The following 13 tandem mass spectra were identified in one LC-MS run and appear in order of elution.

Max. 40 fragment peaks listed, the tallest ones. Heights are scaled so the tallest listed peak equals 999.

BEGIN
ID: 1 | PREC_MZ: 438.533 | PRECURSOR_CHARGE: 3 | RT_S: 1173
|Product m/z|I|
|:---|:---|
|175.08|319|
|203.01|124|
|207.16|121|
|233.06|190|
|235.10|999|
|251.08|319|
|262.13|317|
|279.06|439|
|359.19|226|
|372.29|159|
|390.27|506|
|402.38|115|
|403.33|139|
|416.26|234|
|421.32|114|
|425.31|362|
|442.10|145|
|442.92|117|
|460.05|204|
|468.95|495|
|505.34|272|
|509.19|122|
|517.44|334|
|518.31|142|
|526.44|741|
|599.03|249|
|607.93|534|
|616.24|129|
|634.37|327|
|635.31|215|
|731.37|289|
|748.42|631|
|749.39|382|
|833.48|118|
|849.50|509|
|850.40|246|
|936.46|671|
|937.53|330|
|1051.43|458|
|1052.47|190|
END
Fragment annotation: y2 +DK at 262.13, y3 +K at 390.27, y4 +D at 505.34, y5 +E at 634.37, y6 +N at 748.42, y7 +T at 849.50, y7^2+ at 425.31, y8 +S at 936.46, y8^2+ at 468.95, y9 +D at 1051.43, y9^2+ at 526.44, y10^2+ +Y at 607.93, y3-18 at 372.29, y6-17 at 731.37, y7-18^2+ at 416.26, y10-18^2+ at 599.03, a2 at 235.10, y6 M+1 at 749.39, y7 M+1 at 850.40, y8 M+1 at 937.53
Best match: VYDSTNEDKDK, 99%

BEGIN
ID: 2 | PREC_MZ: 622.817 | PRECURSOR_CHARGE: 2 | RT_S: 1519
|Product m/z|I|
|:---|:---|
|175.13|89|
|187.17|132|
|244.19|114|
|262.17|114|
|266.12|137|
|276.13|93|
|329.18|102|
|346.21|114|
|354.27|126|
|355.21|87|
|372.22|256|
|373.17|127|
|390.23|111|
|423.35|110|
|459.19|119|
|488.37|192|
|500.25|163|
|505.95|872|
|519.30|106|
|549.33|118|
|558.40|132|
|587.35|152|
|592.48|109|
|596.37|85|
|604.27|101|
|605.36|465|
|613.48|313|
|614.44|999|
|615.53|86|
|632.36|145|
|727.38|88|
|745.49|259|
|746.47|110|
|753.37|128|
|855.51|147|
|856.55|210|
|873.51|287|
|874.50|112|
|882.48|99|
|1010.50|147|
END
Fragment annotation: y2 +EK at 276.13, y3 +N at 390.23, y4 +E at 519.30, y5 +L at 632.36, y6 +L at 745.49, y7 +Q at 873.51, y8 +H at 1010.50, y8^2+ at 505.95, y9^2+ +Y at 587.35, b3 +AYH at 372.22, b4 +Q at 500.25, b7 +LLE at 855.51, b3-18 at 354.27, b5-17 at 596.37, y6 M+1 at 746.47, y7 M+1 at 874.50
Best match: AYHQLLENEK, 99%

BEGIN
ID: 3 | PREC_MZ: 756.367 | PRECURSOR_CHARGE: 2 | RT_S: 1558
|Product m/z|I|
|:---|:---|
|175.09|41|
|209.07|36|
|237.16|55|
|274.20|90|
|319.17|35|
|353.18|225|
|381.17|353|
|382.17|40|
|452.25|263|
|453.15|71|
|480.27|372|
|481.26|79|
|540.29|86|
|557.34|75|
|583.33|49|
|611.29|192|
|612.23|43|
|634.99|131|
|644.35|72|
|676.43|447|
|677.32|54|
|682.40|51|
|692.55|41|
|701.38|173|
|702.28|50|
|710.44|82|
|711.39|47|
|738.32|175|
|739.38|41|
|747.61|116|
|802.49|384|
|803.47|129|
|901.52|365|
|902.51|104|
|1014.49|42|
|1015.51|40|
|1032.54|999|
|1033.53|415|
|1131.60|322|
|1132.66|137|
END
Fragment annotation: y1 +R at 175.09, y2 +V at 274.20, y5 +PGE at 557.34, y6 +S at 644.35, y7 +G at 701.38, y8 +T at 802.49, y9 +V at 901.52, y10 +M at 1032.54, y11 +V at 1131.60, y12^2+ +H at 634.99, y13^2+ +D at 692.55, b4 at 381.17, b5 +V at 480.27, b6 +M at 611.29, b7 +V at 710.44, y5-17 at 540.29, y10-18 at 1014.49, a4 at 353.18, a5 at 452.25, a6 at 583.33, a7 at 682.40, prec-18^2+ at 747.61, b4 M+1 at 382.17, b5 M+1 at 481.26, b6 M+1 at 612.23, y7 M+1 at 702.28, b7 M+1 at 711.39, y8 M+1 at 803.47, y9 M+1 at 902.51, y10 M+1 at 1033.53, y11 M+1 at 1132.66
Best match: AGDHVMVTGSPGEVR, 99%

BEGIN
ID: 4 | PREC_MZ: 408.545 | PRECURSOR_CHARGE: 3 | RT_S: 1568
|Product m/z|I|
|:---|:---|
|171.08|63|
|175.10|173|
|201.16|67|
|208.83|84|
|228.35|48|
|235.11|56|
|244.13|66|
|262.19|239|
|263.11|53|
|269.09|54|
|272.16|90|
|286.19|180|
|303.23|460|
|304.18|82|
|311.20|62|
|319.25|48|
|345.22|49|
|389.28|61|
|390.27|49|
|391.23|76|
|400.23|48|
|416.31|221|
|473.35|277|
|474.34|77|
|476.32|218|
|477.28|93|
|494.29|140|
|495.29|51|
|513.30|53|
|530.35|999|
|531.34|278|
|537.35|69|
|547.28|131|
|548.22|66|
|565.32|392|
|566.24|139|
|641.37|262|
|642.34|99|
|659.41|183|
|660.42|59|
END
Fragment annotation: y1 +R at 175.10, y2 +Q at 303.23, y3 +L at 416.31, y3^2+ at 208.83, y4 +G at 473.35, y5 +G at 530.35, y6 +E at 659.41, b4 at 494.29, b5 +A at 565.32, y2-17 at 286.19, y5-17 at 513.30, y6-18 at 641.37, b3-18 at 389.28, b4-18 at 476.32, b5-18 at 547.28, y4 M+1 at 474.34, b4 M+1 at 495.29, y5 M+1 at 531.34, b5 M+1 at 566.24, y6-18 M+1 at 642.34, y6 M+1 at 660.42
Best match: KFMSAEGGLQR, 99%

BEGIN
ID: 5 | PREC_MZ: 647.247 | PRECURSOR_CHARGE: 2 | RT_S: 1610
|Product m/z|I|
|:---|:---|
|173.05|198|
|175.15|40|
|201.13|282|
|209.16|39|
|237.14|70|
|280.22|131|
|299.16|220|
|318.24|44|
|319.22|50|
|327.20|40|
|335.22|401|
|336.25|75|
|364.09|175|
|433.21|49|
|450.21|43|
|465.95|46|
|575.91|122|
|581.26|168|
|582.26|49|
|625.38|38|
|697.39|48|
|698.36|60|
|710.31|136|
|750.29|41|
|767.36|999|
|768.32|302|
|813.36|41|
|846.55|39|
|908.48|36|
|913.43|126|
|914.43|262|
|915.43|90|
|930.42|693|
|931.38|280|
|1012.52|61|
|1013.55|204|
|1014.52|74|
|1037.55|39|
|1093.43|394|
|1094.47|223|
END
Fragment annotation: y1 +R at 175.15, y2 +C[+57.0215] at 335.22, y3 +D at 450.21, y4 +M at 581.26, y5 +E at 710.31, y6 +G at 767.36, y7 +Y at 930.42, y7^2+ at 465.95, y8 +Y at 1093.43, b2 +AE at 201.13, b3 +Y at 364.09, y2-17 at 318.24, y3-17 at 433.21, y6-17 at 750.29, y7-17 at 913.43, a2 at 173.05, y4 M+1 at 582.26, y6 M+1 at 768.32, y7 M+1 at 931.38, y8 M+1 at 1094.47
Best match: AEYYGEMDC[+57.0215]R, 99%

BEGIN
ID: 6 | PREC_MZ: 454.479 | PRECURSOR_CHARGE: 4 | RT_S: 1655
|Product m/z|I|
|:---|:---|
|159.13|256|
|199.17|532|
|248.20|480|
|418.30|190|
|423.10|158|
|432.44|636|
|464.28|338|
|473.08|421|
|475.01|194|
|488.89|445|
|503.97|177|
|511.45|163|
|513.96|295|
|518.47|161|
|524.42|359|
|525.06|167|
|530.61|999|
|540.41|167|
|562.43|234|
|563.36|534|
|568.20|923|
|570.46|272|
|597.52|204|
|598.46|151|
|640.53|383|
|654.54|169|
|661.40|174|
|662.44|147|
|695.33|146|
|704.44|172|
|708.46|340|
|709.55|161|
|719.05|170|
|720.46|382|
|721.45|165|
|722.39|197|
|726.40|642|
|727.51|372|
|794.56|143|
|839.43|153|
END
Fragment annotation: y2 +TK at 248.20, y4 +SE at 464.28, y5 +V at 563.36, y6 +Y at 726.40, y7^2+ +H at 432.44, y9^2+ +SE at 540.41, y11^2+ +SI at 640.53, y12^3+ +H at 473.08, y13^3+ +D at 511.45, y14^3+ +G at 530.61, y15^3+ +L at 568.20, a2 at 199.17, y6 M+1 at 727.51
Best match: LLGDHSISEHYVSETK, 99%

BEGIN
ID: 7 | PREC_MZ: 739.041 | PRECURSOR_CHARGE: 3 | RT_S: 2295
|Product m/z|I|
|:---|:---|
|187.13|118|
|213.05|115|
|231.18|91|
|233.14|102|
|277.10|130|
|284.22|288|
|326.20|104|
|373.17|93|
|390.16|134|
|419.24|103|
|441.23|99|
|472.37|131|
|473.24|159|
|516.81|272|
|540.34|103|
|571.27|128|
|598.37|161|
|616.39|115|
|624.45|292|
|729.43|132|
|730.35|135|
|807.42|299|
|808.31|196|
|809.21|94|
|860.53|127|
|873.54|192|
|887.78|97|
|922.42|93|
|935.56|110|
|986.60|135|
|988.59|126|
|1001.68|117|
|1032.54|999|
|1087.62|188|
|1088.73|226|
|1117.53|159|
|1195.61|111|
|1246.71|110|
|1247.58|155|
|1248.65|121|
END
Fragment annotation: y7 at 807.42, y8 +D at 922.42, y11 +PDI at 1247.58, y11^2+ at 624.45, b4 at 373.17, b5 +V at 472.37, b6 +V at 571.27, y2-17 or b4^2+ at 187.13, y7 M+1 at 808.31, y11 M+1 at 1248.65
Best match: SGEVVVIAGGVPDIDPQFC[+57.0215]AGK, 90%

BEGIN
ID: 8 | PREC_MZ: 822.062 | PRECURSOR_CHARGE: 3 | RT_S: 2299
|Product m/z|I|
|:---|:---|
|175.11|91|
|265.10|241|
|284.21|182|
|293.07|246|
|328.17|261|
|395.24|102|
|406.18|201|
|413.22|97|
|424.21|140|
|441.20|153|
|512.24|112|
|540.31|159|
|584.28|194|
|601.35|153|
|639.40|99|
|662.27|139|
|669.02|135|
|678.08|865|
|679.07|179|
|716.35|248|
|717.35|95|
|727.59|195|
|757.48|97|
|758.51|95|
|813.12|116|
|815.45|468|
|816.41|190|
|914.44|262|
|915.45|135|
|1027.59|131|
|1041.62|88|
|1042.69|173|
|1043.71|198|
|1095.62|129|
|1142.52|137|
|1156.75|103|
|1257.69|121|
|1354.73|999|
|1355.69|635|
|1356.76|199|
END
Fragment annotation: y1 +R at 175.11, y6 at 716.35, y13^2+ at 727.59, b9 at 914.44, b13-18^2+ or y12-18^2+ at 669.02, y12^2+ or b13^2+ at 678.08, y12 or b13 at 1354.73, y6 M+1 at 717.35, b9 M+1 at 915.45
Best match: SPIGVDEDTPVDESGLHAYGLHR, 90%

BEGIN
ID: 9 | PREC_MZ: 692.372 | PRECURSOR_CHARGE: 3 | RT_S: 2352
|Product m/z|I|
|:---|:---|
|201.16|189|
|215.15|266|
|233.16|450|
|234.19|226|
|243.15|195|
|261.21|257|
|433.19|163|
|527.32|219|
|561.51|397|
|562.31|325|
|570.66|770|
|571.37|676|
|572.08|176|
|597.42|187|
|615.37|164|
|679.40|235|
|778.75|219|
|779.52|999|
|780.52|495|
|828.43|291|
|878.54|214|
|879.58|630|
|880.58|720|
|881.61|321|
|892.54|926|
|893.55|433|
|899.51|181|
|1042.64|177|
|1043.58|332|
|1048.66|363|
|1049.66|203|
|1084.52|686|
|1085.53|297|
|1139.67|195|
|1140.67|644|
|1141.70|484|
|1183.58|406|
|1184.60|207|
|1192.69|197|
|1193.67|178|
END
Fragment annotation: y7 at 779.52, y8 +I at 892.54, y10 +GV at 1048.66, b5 at 527.32, b8 +GED at 828.43, b11 +AQG at 1084.52, b12 +V at 1183.58, y2-17 at 243.15, y12-18^2+ at 615.37, b9 or b18-18^2+ at 899.51, y7 M+1 at 780.52, y8 M+1 at 893.55, y10 M+1 at 1049.66, b11 M+1 at 1085.53, b12 M+1 at 1184.60
Best match: KLGIDGEDAQGVISGIDFLK, 90%

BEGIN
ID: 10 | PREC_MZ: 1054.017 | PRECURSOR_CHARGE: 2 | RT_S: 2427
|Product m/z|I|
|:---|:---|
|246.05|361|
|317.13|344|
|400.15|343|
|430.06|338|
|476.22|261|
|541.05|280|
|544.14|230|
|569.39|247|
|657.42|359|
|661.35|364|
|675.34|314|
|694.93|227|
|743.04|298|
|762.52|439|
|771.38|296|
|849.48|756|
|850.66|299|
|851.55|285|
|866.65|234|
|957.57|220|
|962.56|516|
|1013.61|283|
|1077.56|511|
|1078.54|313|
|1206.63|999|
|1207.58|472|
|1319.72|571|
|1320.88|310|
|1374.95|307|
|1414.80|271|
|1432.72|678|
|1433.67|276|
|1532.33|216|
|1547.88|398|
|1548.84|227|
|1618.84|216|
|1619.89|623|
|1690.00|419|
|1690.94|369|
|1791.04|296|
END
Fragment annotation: y4 at 476.22, y6 +GQ at 661.35, y7 +T at 762.52, y8 +S at 849.48, y9 +I at 962.56, y10 +D at 1077.56, y11 +E at 1206.63, y12 +L at 1319.72, y13 +L at 1432.72, y14 +D at 1547.88, y15 +A at 1618.84, y16 +A at 1690.00, y17 +T at 1791.04, b2 +MN at 246.05, b3 +A at 317.13, b7 at 675.34, y13-18 at 1414.80, b4-18 at 400.15, b8-17 at 771.38, b10-17 at 1013.61, y8 M+1 at 850.66, y10 M+1 at 1078.54, y11 M+1 at 1207.58, y12 M+1 at 1320.88, y13 M+1 at 1433.67, y14 M+1 at 1548.84, y16 M+1 at 1690.94
Best match: MNATAADLLEDISTGQISEK, 99%

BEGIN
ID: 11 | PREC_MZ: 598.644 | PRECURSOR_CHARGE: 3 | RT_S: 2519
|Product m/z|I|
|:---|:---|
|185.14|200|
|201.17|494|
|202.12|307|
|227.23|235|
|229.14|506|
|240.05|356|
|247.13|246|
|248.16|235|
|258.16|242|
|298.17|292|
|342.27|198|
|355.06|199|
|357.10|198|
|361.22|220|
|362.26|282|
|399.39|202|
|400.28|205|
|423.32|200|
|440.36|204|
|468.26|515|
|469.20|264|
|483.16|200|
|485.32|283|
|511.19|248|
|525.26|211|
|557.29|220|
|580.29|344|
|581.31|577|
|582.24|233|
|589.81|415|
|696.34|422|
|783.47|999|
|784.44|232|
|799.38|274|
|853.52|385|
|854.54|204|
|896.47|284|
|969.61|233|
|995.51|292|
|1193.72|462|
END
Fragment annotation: y6 at 696.34, y8 +LS at 896.47, y9 +V at 995.51, b2 +ID at 229.14, b3 +L at 342.27, b5 +SQ at 557.29, b7 +LE at 799.38, b7^2+ at 400.28, a2 at 201.17, y7 or y14^2+ at 783.47
Best match: IDLSQLEVLSGEFESK, 90%

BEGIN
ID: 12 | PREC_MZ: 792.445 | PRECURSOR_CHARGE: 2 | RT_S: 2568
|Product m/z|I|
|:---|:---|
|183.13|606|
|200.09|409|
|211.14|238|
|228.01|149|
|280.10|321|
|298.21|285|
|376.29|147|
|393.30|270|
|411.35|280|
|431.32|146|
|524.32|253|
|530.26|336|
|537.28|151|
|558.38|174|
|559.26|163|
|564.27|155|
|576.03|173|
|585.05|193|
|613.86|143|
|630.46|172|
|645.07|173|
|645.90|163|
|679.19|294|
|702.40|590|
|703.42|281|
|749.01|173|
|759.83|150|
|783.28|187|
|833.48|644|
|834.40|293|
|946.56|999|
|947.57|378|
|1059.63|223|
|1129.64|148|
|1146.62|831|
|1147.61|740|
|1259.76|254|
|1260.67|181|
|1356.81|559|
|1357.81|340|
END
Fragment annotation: y4 at 431.32, y7 +GDV at 702.40, y8 +M at 833.48, y9 +I at 946.56, y10 +I at 1059.63, y11 +S at 1146.62, y12 +I at 1259.76, y12^2+ at 630.46, y13 +P at 1356.81, y13^2+ at 679.19, y11-17 at 1129.64, b2-17 at 211.14, a2 at 200.09, y5 or y10^2+ at 530.26, y7 M+1 at 703.42, y8 M+1 at 834.40, y9 M+1 at 947.57, y11 M+1 at 1147.61, y12 M+1 at 1260.67, y13 M+1 at 1357.81
Best match: NLPISIIMGDVNGLK, 85% or NLPLSLIMGDVNGLK, 15%

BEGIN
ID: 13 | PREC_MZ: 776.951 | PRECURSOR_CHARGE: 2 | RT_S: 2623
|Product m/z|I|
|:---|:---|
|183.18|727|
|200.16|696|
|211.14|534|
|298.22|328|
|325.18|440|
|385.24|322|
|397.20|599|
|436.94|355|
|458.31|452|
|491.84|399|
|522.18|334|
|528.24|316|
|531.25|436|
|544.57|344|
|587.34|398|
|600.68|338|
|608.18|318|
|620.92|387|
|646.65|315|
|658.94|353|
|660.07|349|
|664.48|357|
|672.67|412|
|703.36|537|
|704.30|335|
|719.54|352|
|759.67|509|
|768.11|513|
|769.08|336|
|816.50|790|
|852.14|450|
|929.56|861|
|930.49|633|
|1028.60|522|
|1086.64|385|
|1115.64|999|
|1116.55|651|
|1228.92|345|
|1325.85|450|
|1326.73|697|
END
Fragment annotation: y5 at 531.25, y7 +GD at 703.36, y8 +I at 816.50, y9 +I at 929.56, y10 +V at 1028.60, y11 +S at 1115.64, y13 +PL at 1325.85, b3 +NLP at 325.18, b2-17 at 211.14, a2 at 200.16, prec-18^2+ at 768.11, y9 M+1 at 930.49, y11 M+1 at 1116.55
Best match: NLPLSVIIGDVDGLK, 99%

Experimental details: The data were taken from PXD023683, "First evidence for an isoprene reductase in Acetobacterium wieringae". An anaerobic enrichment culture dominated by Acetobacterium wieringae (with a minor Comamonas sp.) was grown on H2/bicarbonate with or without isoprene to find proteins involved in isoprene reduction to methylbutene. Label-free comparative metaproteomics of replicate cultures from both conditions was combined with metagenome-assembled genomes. Sample conditions: organism: enrichment culture (Acetobacterium wieringae and Comamonas sp.); material: cells; medium: H2/bicarbonate minimal medium; treatment: isoprene; time: 10 days. Proteolysis: trypsin. Setup: Orbitrap Fusion Lumos, HCD. Fragment tolerance: 0.5 m/z.